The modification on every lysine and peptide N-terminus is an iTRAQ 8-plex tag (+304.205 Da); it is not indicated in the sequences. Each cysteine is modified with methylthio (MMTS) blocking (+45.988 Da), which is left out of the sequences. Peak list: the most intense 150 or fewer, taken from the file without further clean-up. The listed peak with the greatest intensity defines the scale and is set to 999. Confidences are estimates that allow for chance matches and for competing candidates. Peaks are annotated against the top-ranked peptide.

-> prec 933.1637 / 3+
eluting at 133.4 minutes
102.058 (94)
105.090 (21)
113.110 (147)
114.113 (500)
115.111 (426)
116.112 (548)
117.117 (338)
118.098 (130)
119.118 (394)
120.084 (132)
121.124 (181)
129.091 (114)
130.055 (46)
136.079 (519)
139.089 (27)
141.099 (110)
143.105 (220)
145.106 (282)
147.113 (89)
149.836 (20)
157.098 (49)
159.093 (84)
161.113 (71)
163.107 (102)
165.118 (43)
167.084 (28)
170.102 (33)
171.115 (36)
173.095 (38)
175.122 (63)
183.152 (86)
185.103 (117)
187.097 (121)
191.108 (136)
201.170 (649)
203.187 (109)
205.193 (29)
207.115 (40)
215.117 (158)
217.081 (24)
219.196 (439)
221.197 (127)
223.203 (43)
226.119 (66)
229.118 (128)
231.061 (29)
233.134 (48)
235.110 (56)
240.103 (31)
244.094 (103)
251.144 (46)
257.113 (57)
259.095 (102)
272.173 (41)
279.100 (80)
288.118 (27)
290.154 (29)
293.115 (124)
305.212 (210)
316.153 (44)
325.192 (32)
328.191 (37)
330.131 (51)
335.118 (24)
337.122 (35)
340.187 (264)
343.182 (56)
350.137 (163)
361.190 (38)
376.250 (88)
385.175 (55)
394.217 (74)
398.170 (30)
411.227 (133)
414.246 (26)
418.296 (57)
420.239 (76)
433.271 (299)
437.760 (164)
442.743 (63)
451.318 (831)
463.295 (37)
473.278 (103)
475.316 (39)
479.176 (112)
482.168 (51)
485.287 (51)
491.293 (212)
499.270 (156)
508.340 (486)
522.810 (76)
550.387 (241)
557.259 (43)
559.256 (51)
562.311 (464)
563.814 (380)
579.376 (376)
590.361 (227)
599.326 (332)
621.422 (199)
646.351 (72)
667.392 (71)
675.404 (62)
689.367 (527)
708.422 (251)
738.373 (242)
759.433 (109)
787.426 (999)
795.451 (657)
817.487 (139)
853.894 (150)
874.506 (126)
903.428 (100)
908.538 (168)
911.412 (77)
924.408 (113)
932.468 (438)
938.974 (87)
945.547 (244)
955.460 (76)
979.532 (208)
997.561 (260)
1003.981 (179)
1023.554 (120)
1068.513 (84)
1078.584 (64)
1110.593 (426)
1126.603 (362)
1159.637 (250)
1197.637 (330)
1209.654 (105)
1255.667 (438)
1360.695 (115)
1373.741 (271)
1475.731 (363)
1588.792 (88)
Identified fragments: 451.318: y1 | 508.340: y2 | 579.376: y3 | 708.422: y4 | 795.451: y5 | 908.538: y6 | 1023.554: y7 | 1110.593: y8 | 1209.654: y9 | 433.271: b1 | 562.311: b2 | 787.426: b4 | 997.561: b6 | 1126.603: b7 | 1197.637: b8 | 1360.695: b9 | 1475.731: b10 | 759.433: a4 | 288.118: internal SEA | 340.187: internal PLE | 350.137: internal AYD | 479.176: internal EAYD | 305.212: intact tag | 113.110: tag reporter | 114.113: tag reporter | 115.111: tag reporter | 116.112: tag reporter | 117.117: tag reporter | 119.118: tag reporter
Best candidate: QEPQPLEAYDLVSDLSEAGK (99%)
Modifications: only the fixed ones; Formula: C109[13C]14H197N29[15N]2O42; Calculated monoisotopic mass: 2796.4643 Da; Precursor error: +1.8 ppm; Intensity explained: 43%; Backbone bonds with an ion: 17 of 19; Residues the ladder does not order: P3-Q4, P5-L6

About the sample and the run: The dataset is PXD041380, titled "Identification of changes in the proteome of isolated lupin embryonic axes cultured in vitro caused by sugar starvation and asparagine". Species listed for the study: Lupinus albus and Lupinus mutabilis. Sample details: material: embryonic axes; time: 96 h in vitro culture; medium: Heller medium. The digestion used trypsin. Instrument = Q Exactive.